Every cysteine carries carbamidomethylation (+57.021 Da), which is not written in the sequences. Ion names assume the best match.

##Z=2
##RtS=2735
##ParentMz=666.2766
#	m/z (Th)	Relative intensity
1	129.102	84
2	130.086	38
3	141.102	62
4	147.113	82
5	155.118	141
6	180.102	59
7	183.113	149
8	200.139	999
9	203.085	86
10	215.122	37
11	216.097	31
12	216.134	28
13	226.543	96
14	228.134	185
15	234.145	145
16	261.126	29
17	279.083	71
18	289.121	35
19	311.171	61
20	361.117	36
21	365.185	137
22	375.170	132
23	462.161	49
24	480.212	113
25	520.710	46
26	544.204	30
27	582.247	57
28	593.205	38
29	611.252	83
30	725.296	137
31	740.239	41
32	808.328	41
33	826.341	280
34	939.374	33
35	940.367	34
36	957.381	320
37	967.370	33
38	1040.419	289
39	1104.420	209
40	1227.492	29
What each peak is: 147.113 is y1 +K | 234.145 is y2 +S | 365.185 is y3 +M | 480.212 is y4 +D | 611.252 is y5 +M | 725.296 is y6 +N | 826.341 is y7 +T | 957.381 is y8 +M | 1104.420 is y9 +M[Oxidation] | 228.134 is b2 +NI | 375.170 is b3 +M[Oxidation] | 967.370 is b8 | 129.102 is y1-H2O | 130.086 is y1-NH3 | 216.134 is y2-H2O | 808.328 is y7-H2O | 939.374 is y8-H2O | 1040.419 is y9-CH4SO | 544.204 is y9-NH3 2+ | 311.171 is b3-CH4SO | 200.139 is a2 | 216.097 is internal TN | 261.126 is internal IM[Oxidation] | 279.083 is internal M[Oxidation]M | 361.117 is internal NMD
Interpretation: NIM[Oxidation]MTNMDMSK 0.99
Modifications: oxidation on M3 | Precursor mass error: -0.2 ppm | Intensity explained: 79% | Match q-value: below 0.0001 | Protein's organism: Fervidobacterium pennivorans

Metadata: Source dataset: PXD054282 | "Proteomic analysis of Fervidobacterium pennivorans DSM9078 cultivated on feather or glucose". Sample origin: Fervidobacterium pennivorans DSM 9078. The sample: strain: DSM 9078; genome: CP003260. Digestion protease: trypsin. For these measurements the instrument was Orbitrap Exploris 480.